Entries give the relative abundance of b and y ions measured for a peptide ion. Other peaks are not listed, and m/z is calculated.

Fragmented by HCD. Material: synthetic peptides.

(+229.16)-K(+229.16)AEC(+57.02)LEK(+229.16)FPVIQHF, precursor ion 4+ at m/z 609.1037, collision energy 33
1066.131 ... 1 b12++ | 1002.102 ... 4 b11++ | 945.560 ... 7 b10++ | 847.499 ... 6 b8++ | 773.965 ... 4 b7++ | 740.409 ... 2 y6
711.090 ... 52 b12+++ | 668.404 ... 60 b11+++ | 630.709 ... 100 b10+++ | 597.686 ... 14 b9+++ | 595.336 ... 7 b6++ | 587.428 ... 1 b1
565.335 ... 55 b8+++ | 544.288 ... 2 y4 | 530.815 ... 4 b5++ | 516.312 ... 24 b7+++ | 474.273 ... 6 b4++ | 431.204 ... 2 y3
394.258 ... 6 b3++ | 329.736 ... 1 b2++ | 303.145 ... 44 y2 | 294.218 ... 3 b1++ | 166.086 ... 6 y1

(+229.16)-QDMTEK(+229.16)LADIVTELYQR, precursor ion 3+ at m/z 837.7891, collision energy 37
1207.632 ... 8 y10 | 1169.124 ... 18 b16++ | 1136.595 ... 10 y9 | 1023.563 ... 5 b14++ | 1021.568 ... 38 y8 | 1020.056 ... 18 y15++
967.021 ... 20 b13++ | 908.484 ... 12 y7 | 902.500 ... 10 b12++ | 851.976 ... 15 b11++ | 839.490 ... 15 y12++ | 834.386 ... 12 b5
809.415 ... 10 y6 | 802.442 ... 25 b10++ | 745.900 ... 100 b9++ | 688.386 ... 12 b8++ | 652.868 ... 18 b7++ | 596.326 ... 25 b6++
579.325 ... 25 y4 | 473.256 ... 32 b2 | 466.241 ... 8 y3 | 358.229 ... 12 b1 | 303.178 ... 8 y2 | 175.119 ... 32 y1

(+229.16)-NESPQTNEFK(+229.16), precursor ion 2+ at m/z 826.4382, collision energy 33
1308.663 ... 11 y9 | 1276.601 ... 9 b9 | 1179.621 ... 32 y8 | 1129.532 ... 22 b8 | 1092.589 ... 67 y7 | 1000.490 ... 10 b7
995.536 ... 6 y6 | 886.447 ... 11 b6 | 867.477 ... 22 y5 | 785.399 ... 18 b5 | 766.430 ... 19 y4 | 652.387 ... 16 y3
560.288 ... 100 b3 | 546.798 ... 6 y7++ | 523.344 ... 51 y2 | 473.256 ... 92 b2 | 376.276 ... 51 y1 | 344.213 ... 42 b1

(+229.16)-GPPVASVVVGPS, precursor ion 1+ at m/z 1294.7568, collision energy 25
1189.714 ... 1 b11 | 1092.661 ... 44 b10 | 1035.640 ... 100 b9 | 1008.572 ... 17 y11 | 936.572 ... 68 b8 | 837.503 ... 46 b7
738.435 ... 13 b6 | 651.403 ... 18 b5 | 580.366 ... 13 b4 | 384.244 ... 2 b2 | 287.192 ... 2 b1

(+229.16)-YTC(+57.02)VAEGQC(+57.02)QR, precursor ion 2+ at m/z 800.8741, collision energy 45
1208.515 ... 9 y10 | 1138.540 ... 4 b8 | 1107.467 ... 10 y9 | 1010.481 ... 9 b7 | 953.460 ... 15 b6 | 947.436 ... 8 y8
848.368 ... 15 y7 | 824.417 ... 34 b5 | 777.331 ... 10 y6 | 753.380 ... 55 b4 | 654.312 ... 100 b3 | 648.288 ... 70 y5
591.267 ... 6 y4 | 494.281 ... 47 b2 | 463.208 ... 18 y3 | 393.234 ... 85 b1 | 389.169 ... 2 y6++ | 303.178 ... 28 y2
175.119 ... 91 y1

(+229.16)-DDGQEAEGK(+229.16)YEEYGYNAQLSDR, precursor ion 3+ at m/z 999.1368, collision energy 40
1607.697 ... 13 y13 | 1444.634 ... 14 y12 | 1315.591 ... 22 y11 | 1268.593 ... 10 y20++ | 1189.545 ... 6 b17++ | 1186.549 ... 36 y10
1176.053 ... 8 y18++ | 1154.026 ... 18 b16++ | 1111.532 ... 9 y17++ | 1097.005 ... 11 b15++ | 1031.448 ... 12 b8 | 1023.485 ... 30 y9
1015.473 ... 28 b14++ | 1011.492 ... 14 y15++ | 986.962 ... 9 b13++ | 982.981 ... 4 y14++ | 974.426 ... 28 b7 | 966.464 ... 10 y8
905.431 ... 27 b12++ | 845.384 ... 31 b6 | 840.909 ... 27 b11++ | 803.401 ... 16 y7 | 776.388 ... 14 b10++ | 774.347 ... 49 b5
694.857 ... 24 b9++ | 689.358 ... 20 y6 | 645.304 ... 36 b4 | 618.321 ... 14 y5 | 517.246 ... 14 b3 | 490.262 ... 15 y4
460.224 ... 83 b2 | 377.178 ... 12 y3 | 345.197 ... 43 b1 | 290.146 ... 6 y2 | 175.119 ... 100 y1

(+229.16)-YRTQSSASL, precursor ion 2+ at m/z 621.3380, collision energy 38
1110.574 ... 6 b8 | 1023.542 ... 19 b7 | 952.505 ... 14 b6 | 865.473 ... 6 b5 | 849.442 ... 17 y8 | 778.441 ... 5 b4
650.382 ... 14 b3 | 555.791 ... 99 b8++ | 549.335 ... 8 b2 | 512.275 ... 79 b7++ | 476.756 ... 71 b6++ | 433.240 ... 18 b5++
425.225 ... 5 y8++ | 393.234 ... 12 b1 | 389.724 ... 15 b4++ | 290.171 ... 5 y3 | 219.134 ... 100 y2 | 132.102 ... 42 y1

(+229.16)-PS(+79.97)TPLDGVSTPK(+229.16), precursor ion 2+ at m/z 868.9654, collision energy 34
1243.710 ... 3 y10 | 1142.662 ... 13 y9 | 932.525 ... 5 y7 | 920.433 ... 6 b6 | 817.498 ... 32 y6 | 661.408 ... 18 y4
595.269 ... 4 b3 | 574.376 ... 13 y3 | 494.221 ... 4 b2 | 473.328 ... 100 y2 | 376.276 ... 42 y1 | 327.223 ... 2 b1

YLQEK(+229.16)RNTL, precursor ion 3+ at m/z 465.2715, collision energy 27
631.856 ... 2 b8++ | 615.872 ... 31 y8++ | 581.333 ... 2 b7++ | 559.330 ... 100 y7++ | 503.294 ... 2 y4 | 495.301 ... 14 y6++
430.779 ... 6 y5++ | 277.155 ... 6 b2

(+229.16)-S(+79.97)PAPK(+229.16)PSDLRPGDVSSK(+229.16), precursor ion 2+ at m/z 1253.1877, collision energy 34
1486.806 ... 10 y12 | 1318.681 ... 6 b8 | 1187.695 ... 92 y9 | 1116.622 ... 32 b6 | 1074.610 ... 6 y8 | 1055.107 ... 100 y16++
1019.569 ... 5 b5 | 971.062 ... 58 y14++ | 928.987 ... 5 b13++ | 922.536 ... 13 y13++ | 918.509 ... 20 y7 | 743.907 ... 3 y12++
649.408 ... 41 y4 | 594.351 ... 7 y9++ | 565.258 ... 17 b3 | 550.340 ... 7 y3 | 463.308 ... 6 y2 | 397.169 ... 30 b1
376.276 ... 9 y1

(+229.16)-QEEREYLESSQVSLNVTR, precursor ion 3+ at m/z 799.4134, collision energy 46
1495.775 ... 3 y13 | 1480.712 ... 3 b10 | 1393.680 ... 3 b9 | 1332.712 ... 6 y12 | 1219.628 ... 9 y11 | 1090.585 ... 16 y10
1064.521 ... 5 b6 | 1011.503 ... 2 b15++ | 1003.553 ... 11 y9 | 916.521 ... 6 y8 | 901.458 ... 3 b5 | 897.939 ... 4 b13++
854.423 ... 6 b12++ | 804.889 ... 31 b11++ | 788.462 ... 18 y7 | 772.415 ... 4 b4 | 740.859 ... 18 b10++ | 697.344 ... 19 b9++
689.394 ... 37 y6 | 653.827 ... 34 b8++ | 616.314 ... 37 b3 | 602.362 ... 13 y5 | 589.306 ... 21 b7++ | 532.764 ... 16 b6++
487.271 ... 51 b2 | 451.232 ... 16 b5++ | 386.711 ... 19 b4++ | 375.235 ... 10 y3 | 358.229 ... 42 b1 | 345.201 ... 5 y6++
276.167 ... 21 y2 | 175.119 ... 100 y1

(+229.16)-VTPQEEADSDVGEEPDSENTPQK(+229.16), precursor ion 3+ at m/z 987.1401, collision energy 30
1715.781 ... 19 b14 | 1586.738 ... 12 b13 | 1559.739 ... 9 y12 | 1457.696 ... 9 b12 | 1400.674 ... 15 b11 | 1373.675 ... 9 y10
1301.606 ... 39 b10 | 1244.632 ... 52 y9 | 1186.579 ... 13 b9 | 1147.579 ... 7 y8 | 1099.547 ... 16 b8 | 1032.552 ... 12 y7
988.450 ... 22 y16++ | 913.483 ... 19 b6 | 887.421 ... 7 y14++ | 816.478 ... 16 y5 | 784.440 ... 18 b5 | 702.435 ... 18 y4
655.398 ... 15 b4 | 622.820 ... 16 y9++ | 601.387 ... 100 y3 | 504.334 ... 7 y2 | 430.286 ... 27 b2 | 376.276 ... 25 y1
329.239 ... 4 b1 | 301.197 ... 10 y3++

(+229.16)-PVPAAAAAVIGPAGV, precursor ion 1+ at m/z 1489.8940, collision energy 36
1147.704 ... 5 b11 | 1090.682 ... 10 b10 | 977.598 ... 43 b9 | 878.530 ... 90 b8 | 807.493 ... 58 b7 | 736.456 ... 39 b6
665.418 ... 31 b5 | 594.381 ... 27 b4 | 426.291 ... 100 b2 | 343.198 ... 4 y4 | 327.223 ... 6 b1